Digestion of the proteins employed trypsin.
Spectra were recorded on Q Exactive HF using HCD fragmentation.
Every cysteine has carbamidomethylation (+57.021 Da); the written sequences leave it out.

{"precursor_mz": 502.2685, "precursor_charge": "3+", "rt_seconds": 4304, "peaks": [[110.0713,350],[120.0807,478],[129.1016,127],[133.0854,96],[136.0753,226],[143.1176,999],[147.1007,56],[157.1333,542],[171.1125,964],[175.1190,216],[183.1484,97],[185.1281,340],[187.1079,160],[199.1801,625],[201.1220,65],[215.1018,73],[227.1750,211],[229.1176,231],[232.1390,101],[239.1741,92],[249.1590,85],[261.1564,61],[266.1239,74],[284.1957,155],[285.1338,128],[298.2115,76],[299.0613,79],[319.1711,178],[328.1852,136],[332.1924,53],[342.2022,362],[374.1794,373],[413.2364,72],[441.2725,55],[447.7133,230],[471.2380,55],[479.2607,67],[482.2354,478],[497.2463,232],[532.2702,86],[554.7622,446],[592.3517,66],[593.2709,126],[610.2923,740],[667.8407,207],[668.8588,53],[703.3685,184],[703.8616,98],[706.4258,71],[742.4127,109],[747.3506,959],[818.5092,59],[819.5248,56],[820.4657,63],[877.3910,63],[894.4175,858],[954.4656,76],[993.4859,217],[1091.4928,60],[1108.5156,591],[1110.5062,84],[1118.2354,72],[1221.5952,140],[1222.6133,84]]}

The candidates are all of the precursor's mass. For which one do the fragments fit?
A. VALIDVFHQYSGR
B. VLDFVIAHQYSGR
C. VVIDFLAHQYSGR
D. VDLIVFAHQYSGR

VALIDVFHQYSGR, listed as A. For the b and y ions, the match counts are 18 for A, 9 for B, 8 for C and 11 for D.

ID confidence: 0.99
Assignments:
110.07	immonium H
120.08	immonium F
136.08	immonium Y
143.12	a2
157.13	int. AL-CO
171.11	b2
175.12	y1
185.13	int. AL
187.11	int. DV-CO
199.18	int. LI-CO
201.12	int. ID-CO
215.10	int. DV
227.18	int. LI
229.12	int. ID
232.14	y2
266.12	int. HQ
284.20	b3
285.13	int. FH
298.21	int. ALI
319.17	y3
328.19	int. IDV
342.20	int. LID
374.18	y6^2
413.24	int. ALID
441.27	int. LIDV
447.71	y7^2
482.24	y4
497.25	y8^2
554.76	y9^2
593.27	y5-NH3
610.29	y5
667.84	y11^2
703.37	y12^2
747.35	y6
877.39	y7-NH3
894.42	y7
993.49	y8
1091.49	y9-NH3
1108.52	y9
1221.60	y10